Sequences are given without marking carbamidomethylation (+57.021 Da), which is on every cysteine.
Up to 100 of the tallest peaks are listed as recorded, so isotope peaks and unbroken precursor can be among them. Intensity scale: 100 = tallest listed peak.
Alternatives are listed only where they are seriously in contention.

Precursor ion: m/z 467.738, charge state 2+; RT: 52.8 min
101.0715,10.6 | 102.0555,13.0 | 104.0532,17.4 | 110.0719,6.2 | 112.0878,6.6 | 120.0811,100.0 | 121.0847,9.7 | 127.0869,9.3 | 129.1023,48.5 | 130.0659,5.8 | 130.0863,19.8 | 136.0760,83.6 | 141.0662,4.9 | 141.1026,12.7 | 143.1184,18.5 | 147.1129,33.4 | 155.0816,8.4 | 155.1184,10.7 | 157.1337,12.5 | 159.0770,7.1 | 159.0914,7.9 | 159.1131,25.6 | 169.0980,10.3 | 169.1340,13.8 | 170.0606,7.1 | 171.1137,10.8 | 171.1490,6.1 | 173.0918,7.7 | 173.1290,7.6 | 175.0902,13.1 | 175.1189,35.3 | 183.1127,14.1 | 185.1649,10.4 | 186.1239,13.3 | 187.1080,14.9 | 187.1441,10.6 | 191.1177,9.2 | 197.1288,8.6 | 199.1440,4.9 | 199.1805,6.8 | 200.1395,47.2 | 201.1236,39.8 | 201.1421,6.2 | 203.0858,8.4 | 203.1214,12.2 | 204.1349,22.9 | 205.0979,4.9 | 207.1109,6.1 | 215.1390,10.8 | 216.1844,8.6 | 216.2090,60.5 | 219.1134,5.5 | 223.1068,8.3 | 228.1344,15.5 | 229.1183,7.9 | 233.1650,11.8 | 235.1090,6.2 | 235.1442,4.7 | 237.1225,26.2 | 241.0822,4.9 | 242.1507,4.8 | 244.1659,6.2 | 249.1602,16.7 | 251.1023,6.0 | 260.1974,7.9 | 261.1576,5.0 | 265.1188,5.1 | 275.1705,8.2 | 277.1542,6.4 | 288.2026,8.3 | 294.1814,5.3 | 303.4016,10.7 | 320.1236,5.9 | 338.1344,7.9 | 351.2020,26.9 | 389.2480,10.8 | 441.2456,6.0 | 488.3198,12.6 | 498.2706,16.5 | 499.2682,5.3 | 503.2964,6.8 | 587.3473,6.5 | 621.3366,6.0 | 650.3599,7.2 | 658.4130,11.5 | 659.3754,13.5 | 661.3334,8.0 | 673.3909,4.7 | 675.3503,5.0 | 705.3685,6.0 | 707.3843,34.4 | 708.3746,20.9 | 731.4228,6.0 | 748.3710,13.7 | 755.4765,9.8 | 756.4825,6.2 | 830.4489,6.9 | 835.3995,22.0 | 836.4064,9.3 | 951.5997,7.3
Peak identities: 120.08 immonium F, 121.08 immonium F M+1, 129.10 y1-H2O, 130.09 y1-NH3, 136.08 immonium Y, 147.11 y1, 159.11 a2, 169.10 b2-H2O, 186.12 y2-H2O, 187.11 b2, 204.13 y2, 320.12 int(SSY-H2O), 338.13 int(SSY), 351.20 y3, 498.27 y4, 661.33 y5, 748.37 y6, 835.40 y7, 836.41 y7 M+1
Suggested sequence: VSSYFFGK
Estimated confidence: secure, 99%
Calculated monoisotopic mass: 933.4596 Da
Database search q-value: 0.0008
Precursor neutral mass: 933.461 Da
Stretches of unproven order: none

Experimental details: Organisms in this study: Homo sapiens and Mus musculus. Digested with trypsin. Precursors were fragmented using HCD.